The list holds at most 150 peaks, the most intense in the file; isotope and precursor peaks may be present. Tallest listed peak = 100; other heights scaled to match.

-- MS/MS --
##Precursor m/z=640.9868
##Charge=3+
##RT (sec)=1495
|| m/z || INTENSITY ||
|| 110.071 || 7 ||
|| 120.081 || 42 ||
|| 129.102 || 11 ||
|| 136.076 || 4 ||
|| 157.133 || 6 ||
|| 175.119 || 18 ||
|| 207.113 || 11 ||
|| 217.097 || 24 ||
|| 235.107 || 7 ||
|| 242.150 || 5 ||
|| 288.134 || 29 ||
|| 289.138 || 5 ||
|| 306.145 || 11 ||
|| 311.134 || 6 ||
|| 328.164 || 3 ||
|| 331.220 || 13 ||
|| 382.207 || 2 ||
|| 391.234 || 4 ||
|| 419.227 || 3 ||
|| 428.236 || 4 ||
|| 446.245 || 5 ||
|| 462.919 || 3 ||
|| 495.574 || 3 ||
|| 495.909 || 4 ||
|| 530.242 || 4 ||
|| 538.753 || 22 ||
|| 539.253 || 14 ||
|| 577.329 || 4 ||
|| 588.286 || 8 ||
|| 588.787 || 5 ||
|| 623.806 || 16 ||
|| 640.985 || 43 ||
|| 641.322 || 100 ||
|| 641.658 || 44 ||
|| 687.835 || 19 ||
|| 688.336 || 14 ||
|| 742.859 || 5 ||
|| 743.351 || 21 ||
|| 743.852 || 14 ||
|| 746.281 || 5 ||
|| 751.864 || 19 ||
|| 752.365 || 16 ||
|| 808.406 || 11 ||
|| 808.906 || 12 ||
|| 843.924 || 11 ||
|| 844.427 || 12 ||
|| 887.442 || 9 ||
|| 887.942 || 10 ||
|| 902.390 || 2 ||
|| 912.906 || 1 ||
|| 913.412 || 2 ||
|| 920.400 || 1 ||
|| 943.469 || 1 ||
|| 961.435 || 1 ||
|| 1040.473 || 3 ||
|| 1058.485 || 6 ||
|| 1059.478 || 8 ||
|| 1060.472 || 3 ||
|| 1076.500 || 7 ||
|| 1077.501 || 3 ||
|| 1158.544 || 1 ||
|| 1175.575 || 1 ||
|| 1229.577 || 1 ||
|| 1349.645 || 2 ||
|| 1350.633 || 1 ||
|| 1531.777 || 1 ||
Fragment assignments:
175.119 y1 +R
331.220 y2 +R
446.245 y3 +N(+0.98)
1076.500 y9
538.753 y9++
1175.575 y10 +V
588.286 y10++
623.806 y11++ +A
687.835 y12++ +Q
751.864 y13++ +Q
808.406 y14++ +L
843.924 y15++ +A
887.442 y16++ +S
235.107 b2 +FS
306.145 b3 +A
419.227 b4 +L
428.236 y3-H2O
961.435 y8-H2O
1058.485 y9-H2O
1059.478 y9-NH3
530.242 y9-NH3++
1158.544 y10-NH3
1229.577 y11-NH3
742.859 y13-H2O++
743.351 y13-NH3++
217.097 b2-H2O
288.134 b3-H2O
207.113 a2
391.234 a4
640.985 parent+++
242.150 int(LQ)
328.164 int(QQA)
120.081 Imm-F
289.138 b3-H2O iso1
539.253 y9++ iso1
588.787 y10++ iso1
688.336 y12++ iso1
743.852 y13-NH3++ iso1
752.365 y13++ iso1
808.906 y14++ iso1
844.427 y15++ iso1
887.942 y16++ iso1
1060.472 y9-NH3 iso1
1077.501 y9 iso1
Best match: FSALQQAVPTESTDN(+0.98)RR (98%)
PTMs: deamidation on N15 | Molecular formula: C80H129N25O30 | Intensity explained: 70% | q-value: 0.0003 | From protein: Eukaryotic translation initiation factor 4 gamma 1 (EIF4G1, Q04637) | Position in protein: 1123-1139 | Protein's organism: Homo sapiens

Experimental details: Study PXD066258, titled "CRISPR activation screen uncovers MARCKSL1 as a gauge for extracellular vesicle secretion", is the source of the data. Biological source: Homo sapiens. Peptides were generated by digestion with trypsin. The peptide ions were fragmented by HCD.